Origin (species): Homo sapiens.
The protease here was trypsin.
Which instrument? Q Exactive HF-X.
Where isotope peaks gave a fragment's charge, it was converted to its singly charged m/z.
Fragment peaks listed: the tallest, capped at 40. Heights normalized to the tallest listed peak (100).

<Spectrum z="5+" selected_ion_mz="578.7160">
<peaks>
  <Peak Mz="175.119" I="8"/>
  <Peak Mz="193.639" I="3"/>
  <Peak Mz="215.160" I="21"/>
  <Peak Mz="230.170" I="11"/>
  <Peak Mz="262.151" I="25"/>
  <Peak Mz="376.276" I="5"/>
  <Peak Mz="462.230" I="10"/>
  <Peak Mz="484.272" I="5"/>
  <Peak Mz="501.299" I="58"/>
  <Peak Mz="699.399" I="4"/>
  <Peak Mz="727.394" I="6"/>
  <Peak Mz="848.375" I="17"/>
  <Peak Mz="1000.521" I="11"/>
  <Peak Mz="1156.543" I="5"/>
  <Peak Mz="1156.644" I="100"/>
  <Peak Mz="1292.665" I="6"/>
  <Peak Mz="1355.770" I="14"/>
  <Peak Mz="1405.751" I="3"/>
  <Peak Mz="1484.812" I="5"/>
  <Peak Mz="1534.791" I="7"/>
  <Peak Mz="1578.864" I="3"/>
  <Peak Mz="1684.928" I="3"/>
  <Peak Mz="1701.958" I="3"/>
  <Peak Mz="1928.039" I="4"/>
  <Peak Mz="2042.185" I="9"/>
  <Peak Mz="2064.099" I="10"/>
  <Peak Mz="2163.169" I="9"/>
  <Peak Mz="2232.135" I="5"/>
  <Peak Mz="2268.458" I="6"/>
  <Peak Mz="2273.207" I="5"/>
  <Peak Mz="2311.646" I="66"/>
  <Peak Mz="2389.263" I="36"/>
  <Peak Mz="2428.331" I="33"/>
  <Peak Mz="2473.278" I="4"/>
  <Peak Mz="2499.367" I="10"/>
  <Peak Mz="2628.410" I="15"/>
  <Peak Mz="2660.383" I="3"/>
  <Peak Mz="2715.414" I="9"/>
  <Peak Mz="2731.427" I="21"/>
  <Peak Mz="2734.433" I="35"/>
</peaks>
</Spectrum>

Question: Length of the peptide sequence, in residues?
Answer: Residues: 20.

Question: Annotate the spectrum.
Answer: 175.119 y1 +R | 262.151 y2 +S | 462.230 y4 +AE | 848.375 y8 | 1292.665 y10 +SK[TMT6plex] | 1405.751 y11 +L | 1534.791 y12 +E | 2064.099 y15 +GK[TMT6plex]D | 2163.169 y16 +V | 2389.263 y18 +PE | 193.639 b1++ +[TMT6plex]-R | 501.299 b2 +D | 727.394 b4 +PE | 1355.770 b8 | 1484.812 b9 +E | 1684.928 b11 +LS | 2042.185 b12 +K[TMT6plex] | 2428.331 b16 | 2499.367 b17 +A | 2628.410 b18 +E | 484.272 b2-NH3 | 699.399 a4 | 230.170 whole tag

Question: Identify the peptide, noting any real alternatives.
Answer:
1. [TMT6plex]-RDPEVGK[TMT6plex]DELSK[TMT6plex]PSSDAESR (high, 99%)